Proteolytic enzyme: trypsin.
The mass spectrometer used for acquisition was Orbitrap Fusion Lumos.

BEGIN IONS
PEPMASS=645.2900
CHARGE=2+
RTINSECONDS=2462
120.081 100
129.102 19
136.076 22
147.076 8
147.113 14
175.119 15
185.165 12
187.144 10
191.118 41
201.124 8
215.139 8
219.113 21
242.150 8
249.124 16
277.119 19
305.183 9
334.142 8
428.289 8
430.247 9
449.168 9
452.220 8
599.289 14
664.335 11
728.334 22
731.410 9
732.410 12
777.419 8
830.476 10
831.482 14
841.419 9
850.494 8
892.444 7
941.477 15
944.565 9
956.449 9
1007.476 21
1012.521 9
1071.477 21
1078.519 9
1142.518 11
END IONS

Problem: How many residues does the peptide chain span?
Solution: The peptide is 11 residues long.

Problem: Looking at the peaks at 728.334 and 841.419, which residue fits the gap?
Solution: The step is 113.085; leucine or isoleucine (L/I) has residue mass 113.084 and matches it.

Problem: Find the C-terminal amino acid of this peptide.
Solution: Lysine, K.

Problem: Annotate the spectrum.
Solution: {"y1": 147.11, "y3": 305.18, "y4": 452.22, "y5": 599.29, "y6": 728.33, "y7": 841.42, "y8": 956.45, "y9": 1071.48, "y10": 1142.52, "b2": 219.11, "b3": 334.14, "b4": 449.17, "y1-H2O": 129.10, "y6-CH4SO": 664.34, "y7-CH4SO": 777.42, "y8-CH4SO": 892.44, "y9-CH4SO": 1007.48, "y10-CH4SO": 1078.52, "a2": 191.12, "internal-EF-CO": 249.12, "internal-EF": 277.12, "imm F": 120.08}

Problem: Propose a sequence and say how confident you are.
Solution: FADDIEFM(ox)TGK
Chance of being right: 99%
Next best: n/a

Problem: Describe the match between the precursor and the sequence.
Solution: We calculate m/z 645.2896, so the error is +0.7 ppm.

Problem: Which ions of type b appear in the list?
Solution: b2, b3 and b4.